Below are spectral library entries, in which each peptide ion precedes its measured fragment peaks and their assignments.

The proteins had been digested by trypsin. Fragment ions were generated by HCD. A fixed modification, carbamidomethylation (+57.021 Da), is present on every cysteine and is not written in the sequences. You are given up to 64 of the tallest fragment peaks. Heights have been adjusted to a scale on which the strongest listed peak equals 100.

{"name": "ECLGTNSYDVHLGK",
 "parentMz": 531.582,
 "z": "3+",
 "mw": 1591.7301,
 "peakList": {"147.076": 9, "147.113": [32, "y1"], "155.081": 8, "159.076": 16, "172.071": 10, "173.128": 35, "175.120": 12, "181.060": 10, "185.165": 46, "187.107": [17, "y2-17"], "201.123": 19, "202.081": 8, "204.134": [49, "y2"], "213.160": 9, "216.097": 9, "219.149": 27, "223.108": 17, "223.154": 42, "233.128": 23, "244.075": 46, "246.126": 21, "251.150": 41, "255.108": 8, "261.122": 21, "266.076": 8, "272.070": [100, "b2-18"], "283.104": 16, "288.203": 48, "290.081": [31, "b2"], "300.132": 10, "317.218": [50, "y3"], "351.165": 8, "352.162": [22, "int. DVH"], "385.154": [23, "b3-18"], "403.230": 19, "424.718": 18, "454.275": [45, "y4"], "460.241": 7, "465.244": [18, "int. DVHL"], "489.242": 22, "515.224": [8, "int. YDVH"], "553.342": [34, "y5"], "586.789": [15, "y11-18^2"], "587.289": [18, "y11-18^2 isotope"], "588.307": 33, "601.775": 10, "602.267": 9, "605.297": 9, "630.354": 37, "668.375": [65, "y6"], "749.345": 9, "751.371": 37, "761.400": 49, "815.357": 16, "823.352": 9, "831.434": [48, "y7"], "848.425": 41, "860.483": 29, "918.469": [52, "y8"], "956.460": 16, "972.469": 9, "977.448": 8, "987.451": 8, "1032.506": [23, "y9"]}}
Conf.: 0.99

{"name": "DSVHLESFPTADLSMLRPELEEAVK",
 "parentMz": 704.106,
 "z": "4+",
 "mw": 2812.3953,
 "peakList": {"147.113": [39, "y1"], "171.113": [26, "int. AV"], "181.097": [17, "int. PT-18"], "199.108": [19, "int. PT"], "201.123": [13, "int. LS"], "215.139": [20, "int. LE-28"], "240.134": 12, "243.134": [46, "int. LE"], "246.181": [21, "y2"], "251.149": [13, "int. HL"], "300.117": 15, "317.219": [14, "y3"], "385.170": [24, "int. PTAD"], "411.198": [11, "a4"], "429.235": [12, "y4-17"], "439.192": [49, "b4"], "444.217": 13, "446.260": [11, "y4"], "514.240": 11, "524.284": [10, "a5"], "552.277": [41, "b5"], "580.802": 33, "592.336": [12, "y10^2"], "616.320": 20, "627.328": 10, "633.668": [31, "y17^3"], "657.857": [15, "y11^2"], "671.426": 11, "681.320": [61, "b6"], "700.358": 12, "701.374": [66, "y12^2"], "708.407": 13, "716.397": 12, "726.387": 12, "750.340": 72, "757.916": [49, "y13^2"], "768.354": [82, "b7"], "770.348": 12, "815.428": [59, "y14^2"], "816.923": 12, "834.487": 11, "850.948": [64, "y15^2"], "869.418": 16, "881.479": 11, "887.424": [16, "a8"], "897.408": [100, "b8-18"], "901.469": [59, "y16^2"], "906.464": 59, "914.481": [18, "y8"], "915.419": [52, "b8"], "940.995": [29, "y17-18^2"], "949.998": [50, "y17^2"], "956.491": 11, "1022.520": 11, "1069.552": 12, "1085.527": 15, "1096.600": 17, "1097.575": 12, "1156.573": 13, "1160.599": 46, "1231.633": 21, "1384.661": 12, "1385.695": 11, "1455.721": 13}}
Conf.: 0.99

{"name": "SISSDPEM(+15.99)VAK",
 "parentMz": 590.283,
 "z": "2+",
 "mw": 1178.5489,
 "peakList": {"147.076": [2, "int. SS-28"], "147.112": [6, "y1"], "157.061": [2, "int. SS-18"], "173.093": 2, "173.129": [100, "a2"], "173.151": 1, "175.071": [2, "int. SS"], "175.119": 4, "201.087": 1, "201.123": [22, "b2"], "216.097": 1, "218.150": [4, "y2"], "227.104": [2, "int. PE"], "233.602": 1, "249.099": 7, "251.151": 1, "259.073": 1, "267.110": 1, "270.145": [1, "b3-18"], "272.088": [5, "int. SSD-18"], "288.155": [5, "b3"], "290.097": [2, "int. SSD"], "310.140": 2, "317.220": [3, "y3"], "340.148": 8, "345.678": [2, "y6^2"], "362.183": 2, "363.185": 6, "374.138": [8, "int. PEM(+15.99)"], "400.257": [2, "y4-64"], "445.222": 2, "448.277": 1, "451.162": 1, "464.259": [2, "y4"], "464.711": 5, "465.206": 2, "471.224": 2, "472.326": 2, "473.207": [5, "int. PEM(+15.99)V"], "476.272": 1, "502.641": 1, "524.237": 2, "534.263": 2, "544.247": [2, "int. PEM(+15.99)VA"], "585.410": 2, "626.352": [24, "y6-64"], "690.349": [40, "y6"], "698.304": [2, "b7-18"], "705.324": 2, "741.379": [2, "y7-64"], "762.296": 2, "805.384": [8, "y7"], "828.417": 2, "829.424": 2, "892.400": [9, "y8"], "893.419": 2, "915.440": [25, "y9-64"], "979.437": [28, "y9"], "981.429": 6, "991.972": 1, "1019.930": 1, "1202.241": 1}}
Conf.: 0.99

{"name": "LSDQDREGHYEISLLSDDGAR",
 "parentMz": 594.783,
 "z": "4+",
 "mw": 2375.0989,
 "peakList": {"147.113": 8, "158.092": [5, "y1-17"], "171.148": 5, "173.128": [7, "a2"], "175.119": [13, "y1"], "185.164": 5, "187.144": 11, "201.123": [8, "b2"], "203.065": [4, "int. SD"], "215.138": 6, "239.094": 6, "267.148": 7, "285.009": 6, "293.113": [4, "int. YE"], "299.060": 5, "303.177": [43, "y3"], "355.069": 19, "356.070": 22, "357.067": 21, "408.243": 5, "418.204": [38, "y4"], "459.191": 4, "505.737": 14, "519.733": [20, "b9^2"], "533.231": [30, "y5"], "542.185": 9, "587.267": 13, "601.264": [24, "b10^2"], "602.257": [12, "y6-18"], "609.247": 6, "609.745": 8, "620.263": [100, "y6"], "649.368": 8, "651.788": 12, "656.316": 5, "656.781": [7, "b11-18^2"], "665.786": [63, "b11^2"], "699.825": 3, "700.299": 9, "708.327": 6, "709.323": 7, "713.324": [5, "b12-18^2"], "715.334": [7, "b6"], "722.327": [24, "b12^2"], "733.347": [19, "y7"], "747.832": 7, "751.481": 4, "756.838": [79, "b13-18^2"], "765.844": [32, "b13^2"], "786.373": 6, "798.306": 5, "813.375": [11, "b14-18^2"], "815.478": 6, "822.379": [7, "b14^2"], "901.397": [5, "b8"], "915.432": 7, "917.372": 4, "945.362": 10, "973.551": 3, "974.567": 3, "1016.443": 6, "1038.455": [12, "b9"], "1044.436": 5, "1330.550": 4}}
Conf.: 0.99